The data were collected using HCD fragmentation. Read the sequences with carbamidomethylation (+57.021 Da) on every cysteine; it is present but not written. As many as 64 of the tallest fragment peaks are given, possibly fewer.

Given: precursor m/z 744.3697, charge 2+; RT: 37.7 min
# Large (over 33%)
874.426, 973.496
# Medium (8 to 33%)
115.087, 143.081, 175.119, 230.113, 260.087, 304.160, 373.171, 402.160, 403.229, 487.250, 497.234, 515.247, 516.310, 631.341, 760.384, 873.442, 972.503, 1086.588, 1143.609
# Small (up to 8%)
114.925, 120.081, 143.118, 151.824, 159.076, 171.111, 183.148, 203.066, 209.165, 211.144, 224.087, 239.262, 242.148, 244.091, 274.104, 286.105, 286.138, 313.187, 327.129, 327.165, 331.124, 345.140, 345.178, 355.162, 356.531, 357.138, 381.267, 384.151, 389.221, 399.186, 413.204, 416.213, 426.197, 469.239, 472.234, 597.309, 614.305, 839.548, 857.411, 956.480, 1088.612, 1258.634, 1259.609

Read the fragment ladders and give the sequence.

Neutral precursor mass: 1486.725 Da, from m/z 744.3697 at charge 2+.

y series, C-terminal end first, starting from the mass of water plus a proton (19.018):
y1 175.119: +156.101 = R
y2 304.160: +129.041 = E
y3 403.229: +99.069 = V
y4 516.310: +113.081 = L/I
y5 631.341: +115.031 = possibly D
y6 760.384: +129.043 = E
y7 874.426: +114.042 = N
y8 973.496: +99.070 = V
y9 1086.588: +113.092 = L/I
y10 1143.609: +57.021 = G
y11 1258.634: +115.025 = D
From the last y ion to the intact peptide (MH+): 229.10 = a gap consistent with Q + T

b series read N-terminus first; origin at a proton (1.007):
b2 143.081: +142.074 = possibly A + A
b3 230.113: +87.032 = S
b4 345.140: +115.027 = D
b5 402.160: +57.020 = G
b6 515.247: +113.087 = L/I
b7 614.305: +99.058 = V

These steps get as far as [gap 142.074]SDGLVNE[gap 115.031]LVER, leaving the gaps open. Each L may be isoleucine.

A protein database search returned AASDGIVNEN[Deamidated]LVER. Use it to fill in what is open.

Gap 142.074 -> AA (142.074)
Gap 115.031 -> N[Deamidated] (115.027)
Peptide mass: 1486.726 Da (calculated).

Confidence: secure
Fragment matches: {"115.087": "a2", "143.081": "b2", "143.118": "internal GI-CO", "159.076": "internal AS", "171.111": "internal GI", "175.119": "y1", "203.066": "internal SD", "230.113": "b3", "244.091": "internal NE", "260.087": "internal SDG", "274.104": "internal ASD", "286.138": "internal DGI", "304.160": "y2", "327.129": "b4-H2O", "331.124": "internal ASDG", "345.140": "b4", "373.171": "internal SDGI", "384.151": "b5-H2O", "402.160": "b5", "403.229": "y3", "487.250": "y8++", "497.234": "b6-H2O", "515.247": "b6", "516.310": "y4", "614.305": "b7", "631.341": "y5", "760.384": "y6", "857.411": "b9", "874.426": "y7", "956.480": "y8-NH3", "973.496": "y8", "1086.588": "y9", "1143.609": "y10", "1258.634": "y11"}